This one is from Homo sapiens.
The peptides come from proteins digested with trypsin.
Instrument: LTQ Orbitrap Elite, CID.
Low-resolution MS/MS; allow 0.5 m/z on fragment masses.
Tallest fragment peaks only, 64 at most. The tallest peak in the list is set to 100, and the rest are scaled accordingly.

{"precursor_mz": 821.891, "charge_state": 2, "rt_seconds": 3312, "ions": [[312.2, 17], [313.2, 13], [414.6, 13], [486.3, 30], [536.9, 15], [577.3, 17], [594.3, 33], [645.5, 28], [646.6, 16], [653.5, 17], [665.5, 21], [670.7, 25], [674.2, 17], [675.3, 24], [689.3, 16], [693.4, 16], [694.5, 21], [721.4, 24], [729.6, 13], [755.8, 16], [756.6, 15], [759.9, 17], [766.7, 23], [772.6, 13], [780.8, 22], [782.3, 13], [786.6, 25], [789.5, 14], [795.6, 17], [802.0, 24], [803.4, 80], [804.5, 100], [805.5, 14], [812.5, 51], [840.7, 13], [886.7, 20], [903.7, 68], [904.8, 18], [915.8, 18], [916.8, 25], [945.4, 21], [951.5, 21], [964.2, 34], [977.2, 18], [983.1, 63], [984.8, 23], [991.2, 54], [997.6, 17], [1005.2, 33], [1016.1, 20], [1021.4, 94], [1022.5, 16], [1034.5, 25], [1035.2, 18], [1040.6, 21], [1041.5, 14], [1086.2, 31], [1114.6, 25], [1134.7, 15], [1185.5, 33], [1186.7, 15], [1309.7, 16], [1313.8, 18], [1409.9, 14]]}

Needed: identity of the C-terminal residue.
Lysine, symbol K.

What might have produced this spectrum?
NSQQAYQEAFEISK, probability 0.99

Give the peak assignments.
312.2 = b3-H2O | 674.2 = b6-H2O | 675.3 = b6-NH3 | 694.5 = y6 | 721.4 = y12^2 | 812.5 = precursor-H2O^2 | 951.5 = y8 | 1114.6 = y9 | 1185.5 = y10 | 1186.7 = y10 isotope | 1313.8 = y11

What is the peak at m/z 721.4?
The peak at m/z 721.4 comes from y12^2, that is, the last 12 residues (QQAYQEAFEISK), charge 2+.

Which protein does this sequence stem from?
14-3-3 protein beta/alpha (YWHAB, P31946), residues 146 to 159.